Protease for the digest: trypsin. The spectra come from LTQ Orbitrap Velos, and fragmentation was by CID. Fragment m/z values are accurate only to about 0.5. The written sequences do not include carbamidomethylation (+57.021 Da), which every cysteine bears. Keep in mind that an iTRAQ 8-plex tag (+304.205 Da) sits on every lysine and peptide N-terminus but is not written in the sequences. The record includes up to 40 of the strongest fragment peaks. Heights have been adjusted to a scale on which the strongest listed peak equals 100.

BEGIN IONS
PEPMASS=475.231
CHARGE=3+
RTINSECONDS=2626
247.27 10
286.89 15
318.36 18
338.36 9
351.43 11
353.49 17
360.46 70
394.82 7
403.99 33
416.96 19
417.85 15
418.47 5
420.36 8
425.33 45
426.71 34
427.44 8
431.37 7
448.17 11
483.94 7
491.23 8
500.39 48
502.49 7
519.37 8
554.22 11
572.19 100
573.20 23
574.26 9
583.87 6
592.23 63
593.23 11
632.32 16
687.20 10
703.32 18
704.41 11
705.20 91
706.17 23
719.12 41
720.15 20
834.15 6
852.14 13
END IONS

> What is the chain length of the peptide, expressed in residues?
It has 9 residues.

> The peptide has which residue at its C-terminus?
Arginine, i.e. R.

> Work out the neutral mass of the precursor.
The neutral mass is 1422.671 Da, from (m/z − 1.00728) × 3.

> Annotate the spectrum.
y4^2 (286.89), b4^2 (353.49), y5^2 (360.46), y6^2 (416.96), b1 (420.36), y3 (425.33), b5^2 (426.71), b6-H2O^2 (491.23), b6^2 (500.39), y8^2 (502.49), y4 (572.19), y4 isotope (573.20), b3 (592.23), b3 isotope (593.23), b4 (705.20), b4 isotope (706.17), y5 (719.12), y5 isotope (720.15)

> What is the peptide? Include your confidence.
- DGDLFM[Oxidation]SYR (0.99)